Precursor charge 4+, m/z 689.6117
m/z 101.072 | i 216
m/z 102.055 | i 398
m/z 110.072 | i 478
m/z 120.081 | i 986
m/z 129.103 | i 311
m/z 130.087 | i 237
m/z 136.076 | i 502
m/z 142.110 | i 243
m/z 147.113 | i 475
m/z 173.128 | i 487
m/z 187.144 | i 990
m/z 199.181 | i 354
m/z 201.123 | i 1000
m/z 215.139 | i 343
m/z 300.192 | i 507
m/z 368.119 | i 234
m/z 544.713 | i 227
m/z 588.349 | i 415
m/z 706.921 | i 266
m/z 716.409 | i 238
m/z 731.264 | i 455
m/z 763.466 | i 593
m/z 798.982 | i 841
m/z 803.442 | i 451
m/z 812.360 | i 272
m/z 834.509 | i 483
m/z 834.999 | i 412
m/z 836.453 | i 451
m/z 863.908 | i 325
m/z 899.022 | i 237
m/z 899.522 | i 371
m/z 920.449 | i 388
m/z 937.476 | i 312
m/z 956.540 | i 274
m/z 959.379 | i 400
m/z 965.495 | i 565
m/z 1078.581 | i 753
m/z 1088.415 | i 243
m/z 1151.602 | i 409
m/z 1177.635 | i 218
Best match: DDHSFELDEAALNRILLSQAVRDK
Posterior probability: 90%
Next best: none found
PTMs: none | Molecular formula: C118H191N35O41 | Precursor mass error: +8.7 ppm | Protein match: Atlastin-1 (Atl1, Q8BH66) | Residues: 42-65 | Order not fixed by the main ion series: D1-H3, S4-E6, N13-I15, A20-D23
Peak assignments: y1 = 147.113, y5 = 588.349, y6 = 716.409, y7 = 803.442, y12++ = 706.921, y13++ = 763.466, y14++ = 798.982, y15++ = 834.509, y16++ = 899.022, y17++ = 956.540, b3 = 368.119, b6 = 731.264, b8 = 959.379, b9 = 1088.415, b9++ = 544.713, b15++ = 863.908, b16++ = 920.449, y1-H2O = 129.103, y1-NH3 = 130.087, immonium Q = 101.072, immonium E = 102.055, immonium H = 110.072, immonium F = 120.081, y16++ 13C = 899.522
Likely co-fragmented peptide: SLVLETNLDVFK (2+, m/z 689.39): b2 = 201.123, b3 = 300.192, y7 = 836.453, y8 = 965.495, y9 = 1078.581

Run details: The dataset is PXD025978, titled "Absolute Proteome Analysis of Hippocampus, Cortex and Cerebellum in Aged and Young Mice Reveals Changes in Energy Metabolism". Organism of origin: Mus musculus. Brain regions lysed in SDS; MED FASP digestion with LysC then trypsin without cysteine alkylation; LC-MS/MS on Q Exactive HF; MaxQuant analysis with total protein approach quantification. Experimental condition: strain: C57BL/10J; extract: SDS lysate, MED FASP LysC and trypsin digest. Digestion was done with trypsin. MS instrument: Q Exactive HF | fragmentation: HCD.